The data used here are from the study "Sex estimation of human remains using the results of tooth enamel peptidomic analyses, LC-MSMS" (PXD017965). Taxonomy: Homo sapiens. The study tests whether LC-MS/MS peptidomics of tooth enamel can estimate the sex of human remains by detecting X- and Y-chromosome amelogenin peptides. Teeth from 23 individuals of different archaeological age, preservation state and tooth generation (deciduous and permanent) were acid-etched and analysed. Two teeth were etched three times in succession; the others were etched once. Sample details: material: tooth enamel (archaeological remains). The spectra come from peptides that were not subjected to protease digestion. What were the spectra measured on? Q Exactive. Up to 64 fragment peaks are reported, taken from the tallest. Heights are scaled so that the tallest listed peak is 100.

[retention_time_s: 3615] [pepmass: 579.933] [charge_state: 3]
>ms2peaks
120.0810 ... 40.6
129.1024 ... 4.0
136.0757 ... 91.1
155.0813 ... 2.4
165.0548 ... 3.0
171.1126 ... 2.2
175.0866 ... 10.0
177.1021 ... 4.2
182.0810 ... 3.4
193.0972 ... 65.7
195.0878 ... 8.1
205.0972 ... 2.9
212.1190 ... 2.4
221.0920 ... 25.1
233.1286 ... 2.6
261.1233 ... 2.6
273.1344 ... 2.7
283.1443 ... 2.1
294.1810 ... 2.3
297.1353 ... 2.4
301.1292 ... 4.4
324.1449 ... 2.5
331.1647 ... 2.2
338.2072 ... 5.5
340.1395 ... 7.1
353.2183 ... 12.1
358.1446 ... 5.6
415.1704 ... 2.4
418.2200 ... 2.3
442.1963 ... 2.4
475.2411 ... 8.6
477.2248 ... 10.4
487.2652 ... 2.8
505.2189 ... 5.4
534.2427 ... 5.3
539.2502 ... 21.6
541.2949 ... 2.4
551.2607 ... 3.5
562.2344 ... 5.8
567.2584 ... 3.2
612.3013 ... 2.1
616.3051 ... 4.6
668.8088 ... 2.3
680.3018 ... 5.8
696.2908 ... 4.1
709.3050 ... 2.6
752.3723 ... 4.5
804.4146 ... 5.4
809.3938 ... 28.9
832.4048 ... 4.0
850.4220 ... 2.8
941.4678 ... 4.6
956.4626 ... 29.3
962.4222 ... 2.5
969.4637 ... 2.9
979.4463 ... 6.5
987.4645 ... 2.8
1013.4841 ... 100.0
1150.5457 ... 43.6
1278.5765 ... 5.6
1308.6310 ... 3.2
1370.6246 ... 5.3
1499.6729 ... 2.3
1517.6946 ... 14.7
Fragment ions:
mz,ion
182.08,y1 +Y
442.20,y3 +PY
539.25,y4 +P
752.37,y6 +GR
809.39,y7 +G
956.46,y8 +F
1013.48,y9 +G
1150.55,y10 +H
1370.62,y12 +GY
1517.69,y13 +F
221.09,b2 +GY
567.26,y10-NH3++
1278.58,b12-H2O
193.10,a2
177.10,int(FG-CO)
195.09,int(HG)
205.10,int(FG)
233.13,int(PY-CO)
261.12,int(PY)
273.13,int(YH-CO)
301.13,int(YH)
415.17,int(GYHG)
418.22,int(FGGR)
505.22,int(FGYH)
120.08,imm F
136.08,imm Y
Suggested sequence: GYFGYHGFGGRPPYY
Chance of being right: 99%
Alternatives: none
Chemical formula: C86H104N20O20
Protein: Enamelin (ENAM, Q9NRM1)
Species: Homo sapiens
Observed mass: 1736.777 Da
Order taken from the database: G1-Y2, G4-Y5, G10-R11, P13-Y14